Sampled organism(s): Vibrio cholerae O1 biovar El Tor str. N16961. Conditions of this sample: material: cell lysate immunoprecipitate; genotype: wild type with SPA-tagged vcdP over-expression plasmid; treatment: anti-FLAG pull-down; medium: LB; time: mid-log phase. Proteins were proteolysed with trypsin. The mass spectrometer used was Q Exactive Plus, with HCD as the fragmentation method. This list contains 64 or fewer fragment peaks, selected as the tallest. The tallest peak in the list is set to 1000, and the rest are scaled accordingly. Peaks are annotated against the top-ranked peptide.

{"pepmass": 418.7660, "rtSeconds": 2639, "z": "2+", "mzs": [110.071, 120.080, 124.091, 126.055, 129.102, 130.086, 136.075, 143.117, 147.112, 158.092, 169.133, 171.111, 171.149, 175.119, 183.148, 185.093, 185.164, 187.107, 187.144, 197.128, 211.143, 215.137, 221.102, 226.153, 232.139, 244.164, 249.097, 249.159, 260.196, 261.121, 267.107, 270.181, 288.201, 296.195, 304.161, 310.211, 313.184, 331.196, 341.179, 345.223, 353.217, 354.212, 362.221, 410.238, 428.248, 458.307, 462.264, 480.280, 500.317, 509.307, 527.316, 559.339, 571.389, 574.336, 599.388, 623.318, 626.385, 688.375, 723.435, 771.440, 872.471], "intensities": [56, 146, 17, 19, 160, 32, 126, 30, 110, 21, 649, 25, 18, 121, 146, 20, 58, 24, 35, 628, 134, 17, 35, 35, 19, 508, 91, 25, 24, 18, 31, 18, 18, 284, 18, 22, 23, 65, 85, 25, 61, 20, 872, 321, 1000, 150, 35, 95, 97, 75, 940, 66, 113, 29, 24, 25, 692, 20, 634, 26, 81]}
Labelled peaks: 147.112 -> y1 +K, 244.164 -> y2 +P, 331.196 -> y3 +S, 428.248 -> y4 +P, 527.316 -> y5 +V, 626.385 -> y6 +V, 723.435 -> y7 +P, 362.221 -> y7^2, 211.143 -> b2 +IP, 310.211 -> b3 +V, 129.102 -> y1-18, 130.086 -> y1-17, 226.153 -> y2-18, 313.184 -> y3-18, 410.238 -> y4-18, 509.307 -> y5-18, 353.217 -> y7-18^2, 183.148 -> a2, 169.133 -> PV-28 internal, 185.093 -> PS internal, 197.128 -> PV internal, 296.195 -> PVV internal, 480.280 -> PVVPS internal
Rank 1: IPVVPSPK
Estimated confidence: 0.99
PTMs: none; Formula: C40H69N9O10; Theoretical neutral mass: 835.5167 Da; From protein: Glutamine synthetase (glnAv, Q9KNJ2); Protein positions: 346-353; Measured neutral mass: 835.517 Da; Stretches of unproven order: none